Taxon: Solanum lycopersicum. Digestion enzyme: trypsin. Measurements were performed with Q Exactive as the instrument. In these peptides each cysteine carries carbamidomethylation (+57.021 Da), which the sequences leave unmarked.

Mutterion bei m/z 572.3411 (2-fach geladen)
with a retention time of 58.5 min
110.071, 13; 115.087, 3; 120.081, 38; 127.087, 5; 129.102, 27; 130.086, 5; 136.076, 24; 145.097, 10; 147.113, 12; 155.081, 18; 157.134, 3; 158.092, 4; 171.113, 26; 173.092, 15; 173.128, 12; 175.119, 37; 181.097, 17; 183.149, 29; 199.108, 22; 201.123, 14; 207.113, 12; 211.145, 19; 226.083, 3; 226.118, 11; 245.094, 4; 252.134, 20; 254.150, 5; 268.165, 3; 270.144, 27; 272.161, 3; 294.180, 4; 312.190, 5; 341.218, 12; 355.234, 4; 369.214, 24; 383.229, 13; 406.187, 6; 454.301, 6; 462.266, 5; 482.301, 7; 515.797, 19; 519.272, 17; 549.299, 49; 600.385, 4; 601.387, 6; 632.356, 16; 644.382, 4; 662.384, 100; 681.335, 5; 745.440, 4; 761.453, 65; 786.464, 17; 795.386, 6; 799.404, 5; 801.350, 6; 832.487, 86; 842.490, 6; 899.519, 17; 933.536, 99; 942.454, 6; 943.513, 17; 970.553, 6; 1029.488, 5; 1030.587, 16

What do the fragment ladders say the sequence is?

Since the precursor at m/z 572.3411 has charge 2+, its neutral mass is 1142.668 Da.

Reading from the C-terminal end, the y series starts at water plus a proton (19.018):
y1 175.119: +156.101 = R
y? 462.266: +287.147 = a gap that may be M + R (this step gives no order)
y? 549.299: +87.033 = S
y? 662.384: +113.085 = L/I
y? 761.453: +99.069 = V
y? 832.487: +71.034 = A
y? 933.536: +101.049 = T
y? 1030.587: +97.051 = P
Between the last y ion and the whole peptide (MH+): 113.09 = L/I

Reading from the N-terminal end, the b series starts at a proton (1.007):
b2 211.145: +210.138 = a gap that may be L/I + P (this step gives no order)
b3 312.190: +101.045 = T
b4 383.229: +71.039 = A
b5 482.301: +99.072 = V

Putting the steps together: LPTAVLS<287.147>R. This is not a full sequence. L = Leu or Ile.

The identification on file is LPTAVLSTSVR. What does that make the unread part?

- TSV: calculated 287.148, observed 287.147
Peptide mass: 1142.666 Da (calculated).

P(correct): 0.99
Assignments: {"internal TA-CO": 145.097, "internal TA-H2O": 155.081, "y(1)-NH3": 158.092, "internal AV": 171.113, "internal TA": 173.092, "internal LS-CO": 173.128, "y(1)": 175.119, "internal PT-H2O": 181.097, "a(2)": 183.149, "internal PT": 199.108, "internal LS": 201.123, "b(2)": 211.145, "internal PTA-H2O": 252.134, "internal TAV-H2O": 254.150, "internal PTA": 270.144, "internal TAV": 272.161, "b(3)-H2O": 294.180, "b(3)": 312.190, "a(4)": 355.234, "internal PTAV": 369.214, "b(4)": 383.229, "a(5)": 454.301, "y(4)": 462.266, "b(5)": 482.301, "y(10) 2+": 515.797, "y(5)": 549.299, "y(6)": 662.384, "y(7)": 761.453, "y(8)": 832.487, "y(9)": 933.536, "y(10)": 1030.587}